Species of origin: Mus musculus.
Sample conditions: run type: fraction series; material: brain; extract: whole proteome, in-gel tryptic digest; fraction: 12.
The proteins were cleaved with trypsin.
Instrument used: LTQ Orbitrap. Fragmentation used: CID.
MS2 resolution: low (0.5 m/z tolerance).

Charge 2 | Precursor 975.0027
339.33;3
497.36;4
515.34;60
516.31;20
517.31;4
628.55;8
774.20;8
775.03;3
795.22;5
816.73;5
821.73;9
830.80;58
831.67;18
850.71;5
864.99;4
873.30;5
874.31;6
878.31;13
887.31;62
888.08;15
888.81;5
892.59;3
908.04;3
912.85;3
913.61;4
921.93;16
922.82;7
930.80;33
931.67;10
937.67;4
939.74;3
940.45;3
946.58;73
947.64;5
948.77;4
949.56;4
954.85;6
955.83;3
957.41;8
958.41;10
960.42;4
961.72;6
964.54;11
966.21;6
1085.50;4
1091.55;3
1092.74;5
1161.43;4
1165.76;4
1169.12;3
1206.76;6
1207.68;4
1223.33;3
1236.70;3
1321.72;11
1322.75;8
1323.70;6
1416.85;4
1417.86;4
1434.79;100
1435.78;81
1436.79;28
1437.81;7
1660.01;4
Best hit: IADALASAAGHLDDLPGALSA (firm, 98%)
Modified residues: none
Chemical formula: C84H137N23O30
Monoisotopic mass: 1947.9902 Da
Mass error: +0.3 ppm
Bond coverage: 9 of 20
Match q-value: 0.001
Protein's organism: Mus musculus
Termini: one end was not made by the enzyme
Assignments: y6 (515.34), y7 (628.55), y12 (1165.76), y13 (1236.70), b12 (1091.55), b13 (1206.76), b14 (1321.72), b15 (1434.79), b18 (1660.01), b18++ (830.80), b19++ (887.31), b20++ (930.80), y6-H2O (497.36), b11-H2O (960.42), b15-H2O (1416.85), b18-H2O++ (821.73), b19-H2O++ (878.31), prec-H2O++ (966.21), y6 M+1 (516.31), b13 M+1 (1207.68), b14 M+1 (1322.75), b15 M+1 (1435.78)